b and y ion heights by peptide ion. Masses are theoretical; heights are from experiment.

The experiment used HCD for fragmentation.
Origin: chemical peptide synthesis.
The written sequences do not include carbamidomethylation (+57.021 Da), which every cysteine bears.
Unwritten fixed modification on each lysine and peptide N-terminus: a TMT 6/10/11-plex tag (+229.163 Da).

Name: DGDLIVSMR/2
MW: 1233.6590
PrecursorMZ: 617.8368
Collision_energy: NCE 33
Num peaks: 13
175.1190 669 y(1)
306.1594 60 y(2)
345.1971 290 b(1)
393.1915 130 y(3)
492.2599 60 y(4)
517.2455 859 b(3)
605.3439 60 y(5)
630.3297 619 b(4)
718.4280 999 y(6)
743.4137 939 b(5)
842.4821 450 b(6)
890.4764 490 y(8)
929.5141 380 b(7)

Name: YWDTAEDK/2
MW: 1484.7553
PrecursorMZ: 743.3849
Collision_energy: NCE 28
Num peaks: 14
376.2757 999 y(1)
393.2336 699 b(1)
491.3027 280 y(2)
579.3129 190 b(2)
620.3453 190 y(3)
691.3824 210 y(4)
694.3398 909 b(3)
792.4301 619 y(5)
795.3875 190 b(4)
866.4246 150 b(5)
907.4570 280 y(6)
995.4672 170 b(6)
1093.5364 400 y(7)
1110.4941 460 b(7)

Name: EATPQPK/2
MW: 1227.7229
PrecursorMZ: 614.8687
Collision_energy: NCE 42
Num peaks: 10
359.2128 360 b(1)
376.2757 100 y(1)
430.2499 400 b(2)
473.3285 999 y(2)
531.2976 380 b(3)
601.3871 50 y(3)
698.4398 390 y(4)
756.4089 120 b(5)
799.4875 50 y(5)
870.5247 40 y(6)

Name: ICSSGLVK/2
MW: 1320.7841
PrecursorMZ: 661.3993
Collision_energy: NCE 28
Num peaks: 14
343.2543 969 b(1)
376.2757 999 y(1)
475.3441 320 y(2)
503.2849 320 b(2)
588.4282 90 y(3)
590.3170 170 b(3)
645.4497 280 y(4)
677.3490 220 b(4)
732.4817 220 y(5)
734.3704 110 b(5)
819.5137 240 y(6)
847.4545 350 b(6)
946.5229 390 b(7)
979.5444 609 y(7)

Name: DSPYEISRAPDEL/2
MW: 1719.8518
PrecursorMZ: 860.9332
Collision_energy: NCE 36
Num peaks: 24
132.1019 20 y(1)
261.1445 20 y(2)
345.1971 999 b(1)
376.1714 20 y(3)
432.2292 519 b(2)
473.2242 270 y(4)
529.2819 20 b(3)
544.2613 80 y(5)
589.3062 400 b(8)(2+)
624.8247 80 b(9)(2+)
673.3511 30 b(10)(2+)
692.3453 210 b(4)
700.3624 50 y(6)
730.8646 789 b(11)(2+)
787.3945 140 y(7)
795.3859 140 b(12)(2+)
821.3879 589 b(5)
900.4785 180 y(8)
934.4719 160 b(6)
1021.5040 90 b(7)
1029.5211 100 y(9)
1192.5845 50 y(10)
1289.6372 180 y(11)
1376.6692 240 y(12)

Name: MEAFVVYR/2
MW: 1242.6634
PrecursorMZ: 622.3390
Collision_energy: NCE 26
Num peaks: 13
175.1190 839 y(1)
338.1823 60 y(2)
361.2107 280 b(1)
437.2507 70 y(3)
490.2533 330 b(2)
561.2904 140 b(3)
683.3875 100 y(5)
708.3588 300 b(4)
754.4246 420 y(6)
807.4272 789 b(5)
883.4672 370 y(7)
906.4957 999 b(6)
1069.5590 529 b(7)